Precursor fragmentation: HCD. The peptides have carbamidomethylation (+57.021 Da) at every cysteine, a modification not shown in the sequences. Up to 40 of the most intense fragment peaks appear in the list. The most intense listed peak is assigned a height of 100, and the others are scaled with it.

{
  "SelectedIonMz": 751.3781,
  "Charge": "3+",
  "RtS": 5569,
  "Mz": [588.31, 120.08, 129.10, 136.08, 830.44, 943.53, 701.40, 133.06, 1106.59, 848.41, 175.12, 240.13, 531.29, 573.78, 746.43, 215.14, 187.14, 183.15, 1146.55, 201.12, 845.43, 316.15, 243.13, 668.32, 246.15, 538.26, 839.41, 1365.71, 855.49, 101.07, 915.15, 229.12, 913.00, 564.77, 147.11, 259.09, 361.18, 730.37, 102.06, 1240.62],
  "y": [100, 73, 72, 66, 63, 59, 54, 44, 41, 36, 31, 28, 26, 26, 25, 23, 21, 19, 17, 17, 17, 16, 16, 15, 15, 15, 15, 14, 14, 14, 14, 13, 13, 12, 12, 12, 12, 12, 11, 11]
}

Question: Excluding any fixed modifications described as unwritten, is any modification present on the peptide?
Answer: Modifications to report: none.

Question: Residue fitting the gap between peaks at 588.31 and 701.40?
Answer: Subtraction gives 113.09, which matches the residue mass of leucine or isoleucine (L/I) (113.08).

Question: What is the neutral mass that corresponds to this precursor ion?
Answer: From (m/z − 1.00728) × 3 we get 2251.112 Da.

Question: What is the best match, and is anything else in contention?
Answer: {"EELKDAFQNAYLELGGLGER": 0.99}

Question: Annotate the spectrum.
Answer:
175.12 y1 +R
361.18 y3 +GE
531.29 y5 +GL
588.31 y6 +G
701.40 y7 +L
830.44 y8 +E
943.53 y9 +L
1106.59 y10 +Y
259.09 b2 +EE
538.26 b9²⁺
1146.55 b10 +A
573.78 b10²⁺
668.32 b6-H2O
564.77 b10-H2O²⁺
102.06 a1
215.14 EL-CO internal
243.13 EL internal
101.07 immonium Q
120.08 immonium F
136.08 immonium Y

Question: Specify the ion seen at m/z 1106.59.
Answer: m/z 1106.59, ion y10, the last 10 residues (YLELGGLGER), charge 1+.

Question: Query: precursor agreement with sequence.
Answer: The m/z calculates to 751.3780, so the error is +0.2 ppm.